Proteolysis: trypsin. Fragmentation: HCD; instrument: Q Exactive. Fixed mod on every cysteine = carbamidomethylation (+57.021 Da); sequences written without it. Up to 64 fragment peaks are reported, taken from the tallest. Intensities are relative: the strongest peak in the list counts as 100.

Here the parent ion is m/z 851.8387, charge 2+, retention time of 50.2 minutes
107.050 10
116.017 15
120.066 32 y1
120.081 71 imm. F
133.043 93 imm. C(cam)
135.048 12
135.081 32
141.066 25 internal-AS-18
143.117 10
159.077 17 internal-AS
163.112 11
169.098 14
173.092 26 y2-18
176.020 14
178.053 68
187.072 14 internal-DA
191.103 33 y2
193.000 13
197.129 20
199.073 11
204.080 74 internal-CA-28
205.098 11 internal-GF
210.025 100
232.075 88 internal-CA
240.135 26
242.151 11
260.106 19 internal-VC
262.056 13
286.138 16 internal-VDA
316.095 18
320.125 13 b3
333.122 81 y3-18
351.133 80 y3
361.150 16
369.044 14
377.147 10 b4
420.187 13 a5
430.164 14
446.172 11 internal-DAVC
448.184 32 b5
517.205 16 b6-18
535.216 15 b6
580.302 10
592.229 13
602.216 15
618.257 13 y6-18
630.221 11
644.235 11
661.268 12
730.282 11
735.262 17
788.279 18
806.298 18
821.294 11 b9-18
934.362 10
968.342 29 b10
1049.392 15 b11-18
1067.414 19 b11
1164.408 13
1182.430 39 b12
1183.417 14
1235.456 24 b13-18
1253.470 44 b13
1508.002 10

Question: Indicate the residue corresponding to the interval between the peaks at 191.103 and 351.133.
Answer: Here the gap is 160.030, a match for cysteine (C) with carbamidomethylation with its residue mass of 160.031.

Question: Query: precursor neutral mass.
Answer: Computed: 1701.663 Da. Method: (m/z − 1.00728) × 2.

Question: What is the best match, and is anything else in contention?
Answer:
- DGFGASGSCEVDAVCAT, probability 99%

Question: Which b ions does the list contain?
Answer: b3, b4, b5, b6, b10, b11, b12 and b13.

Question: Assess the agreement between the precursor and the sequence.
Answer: Expected m/z 851.8378; deviation +1.1 ppm.

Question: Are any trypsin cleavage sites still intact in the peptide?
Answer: No missed cleavages.

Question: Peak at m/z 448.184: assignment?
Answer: What appears at m/z 448.184 is b5, namely the first 5 residues (DGFGA), charge 1+.